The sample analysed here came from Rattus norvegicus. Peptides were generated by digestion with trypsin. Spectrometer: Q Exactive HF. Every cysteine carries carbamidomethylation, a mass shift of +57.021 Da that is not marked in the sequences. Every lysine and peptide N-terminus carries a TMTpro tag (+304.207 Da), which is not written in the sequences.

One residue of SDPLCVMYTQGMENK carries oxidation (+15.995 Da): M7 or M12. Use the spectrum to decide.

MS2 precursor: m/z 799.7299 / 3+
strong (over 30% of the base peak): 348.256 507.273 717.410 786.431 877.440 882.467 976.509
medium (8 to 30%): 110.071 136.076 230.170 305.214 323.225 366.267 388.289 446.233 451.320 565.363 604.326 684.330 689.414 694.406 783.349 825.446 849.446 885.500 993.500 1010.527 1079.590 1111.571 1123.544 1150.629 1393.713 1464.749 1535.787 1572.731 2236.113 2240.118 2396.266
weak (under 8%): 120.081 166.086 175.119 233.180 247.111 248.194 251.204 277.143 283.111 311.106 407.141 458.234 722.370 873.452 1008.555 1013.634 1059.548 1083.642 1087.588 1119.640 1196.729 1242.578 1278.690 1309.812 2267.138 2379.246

The modification is placed on M7, which gives SDPLCVM[+15.9949]YTQGMENK. The assignment to M7 agrees with y4 at 825.446, y5 at 882.467 and b7 at 1123.544, while the assignment to M12 does not.

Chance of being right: 99%
Peaks accounted for:
877.440	b5
717.410	b4
976.509	b6
882.467	y5
507.273	b2
451.320	y1
565.363	y2
694.406	y3
1123.544	b7
136.076	immonium Y
305.214	whole tag
825.446	y4
1111.571	y7
849.446	a5
604.326	b3
689.414	a4
1572.731	b11
1010.527	y6
993.500	y6-NH3
1059.548	b7-CH4SO
407.141	int(CVM[+15.9949])
311.106	int(M[+15.9949]Y)
283.111	int(M[+15.9949]Y-CO)
247.111	int(VM[+15.9949])